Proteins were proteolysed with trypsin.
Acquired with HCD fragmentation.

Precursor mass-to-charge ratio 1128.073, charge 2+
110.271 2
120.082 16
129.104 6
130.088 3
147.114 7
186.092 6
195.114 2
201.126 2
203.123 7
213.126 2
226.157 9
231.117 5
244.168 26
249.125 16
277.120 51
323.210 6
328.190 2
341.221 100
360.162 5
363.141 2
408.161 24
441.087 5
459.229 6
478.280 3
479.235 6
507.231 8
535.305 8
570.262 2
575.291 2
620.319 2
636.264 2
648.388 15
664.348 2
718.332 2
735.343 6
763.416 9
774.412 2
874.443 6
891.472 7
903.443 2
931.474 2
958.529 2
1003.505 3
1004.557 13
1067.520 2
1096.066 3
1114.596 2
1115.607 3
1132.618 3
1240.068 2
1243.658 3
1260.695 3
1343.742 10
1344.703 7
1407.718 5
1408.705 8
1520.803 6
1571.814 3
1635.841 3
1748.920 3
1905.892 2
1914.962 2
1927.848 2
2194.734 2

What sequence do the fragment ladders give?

The precursor has m/z 1128.073 and charge 2+, which gives a neutral mass of 2254.131 Da.

y series | from C-terminus | start H2O + H+ (19.018):
y1 147.114: +128.096 = K
y2 244.168: +97.054 = P
y3 341.221: +97.053 = P
y4 478.280: +137.059 = H
y5 535.305: +57.025 = G
y6 648.388: +113.083 = L/I
y7 763.416: +115.028 = D
y8 891.472: +128.056 = Q
y9 1004.557: +113.085 = L/I
y10 1132.618: +128.061 = Q
y12 1407.718: +275.100 = a gap (could be M(+15.99) + Q, in either order)
y13 1520.803: +113.085 = L/I
y14 1635.841: +115.038 = D
y15 1748.920: +113.079 = L/I
MH+ - last y ion: 506.22 = a gap, not read here

Reading from the N-terminal end, the b series starts at a proton (1.007):
b2 277.120: +276.113 = a gap (could be E + F, in either order)
b3 408.161: +131.041 = M
b4 507.231: +99.070 = V
b5 620.319: +113.088 = L/I
b6 735.343: +115.024 = D

Together the steps give (276.113 Da)MVLDL(275.100 Da)QLQDLGHPPK, with each open stretch written as its mass. Read L as L or I.

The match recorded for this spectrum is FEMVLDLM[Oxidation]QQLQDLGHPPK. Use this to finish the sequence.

- FE: calculated 276.111, observed 276.113
- M[Oxidation]Q: calculated 275.094, observed 275.100
Whole peptide: calculated 2254.113 Da, measured 2254.131.

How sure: confident, 99%
Annotation: 341.221 y3 | 277.120 b2 | 244.168 y2 | 408.161 b3 | 120.082 imm F | 249.125 a2 | 648.388 y6 | 1004.557 y9 | 226.157 y2-18 | 763.416 y7 | 507.231 b4 | 535.305 y5 | 203.123 int. MV-28 | 891.472 y8 | 147.114 y1 | 735.343 b6 | 323.210 y3-18 | 479.235 a4 | 874.443 y8-17 | 129.104 y1-18 | 1520.803 y13 | 459.229 int. MVLD | 360.162 int. EMV | 1407.718 y12 | 231.117 int. MV | 1243.658 y11-17 | 1132.618 y10 | 1635.841 y14 | 478.280 y4 | 130.088 y1-17 | 1748.920 y15 | 328.190 int. VLD | 195.114 int. PP | 620.319 b5